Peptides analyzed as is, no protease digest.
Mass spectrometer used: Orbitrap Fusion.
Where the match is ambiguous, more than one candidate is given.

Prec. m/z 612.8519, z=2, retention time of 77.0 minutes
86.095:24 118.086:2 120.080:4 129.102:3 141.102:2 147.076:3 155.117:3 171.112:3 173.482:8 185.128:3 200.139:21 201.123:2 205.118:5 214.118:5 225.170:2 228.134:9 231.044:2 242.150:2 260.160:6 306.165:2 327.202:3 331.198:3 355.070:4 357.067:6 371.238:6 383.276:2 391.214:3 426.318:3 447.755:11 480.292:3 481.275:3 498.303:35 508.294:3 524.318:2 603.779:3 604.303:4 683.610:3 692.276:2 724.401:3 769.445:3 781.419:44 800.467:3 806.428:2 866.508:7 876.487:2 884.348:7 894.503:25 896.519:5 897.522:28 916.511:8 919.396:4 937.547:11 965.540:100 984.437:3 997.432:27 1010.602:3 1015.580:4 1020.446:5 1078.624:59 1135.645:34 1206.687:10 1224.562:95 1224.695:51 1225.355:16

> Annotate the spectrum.
mz,ion
147.076,y2
260.160,y3
331.198,y4
383.276,b3
498.303,b4
724.401,b6
781.419,b7
391.214,b7(2+)
894.503,b8
447.755,b8(2+)
965.540,b9
1078.624,b10
1135.645,b11
242.150,y3-H2O
480.292,b4-H2O
481.275,b4-NH3
876.487,b8-H2O
866.508,a8
937.547,a9
1224.695,precursor
171.112,internal-GL
185.128,internal-LA
86.095,Imm-L/I

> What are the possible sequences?
1) RILDPEGLALGA - 0.99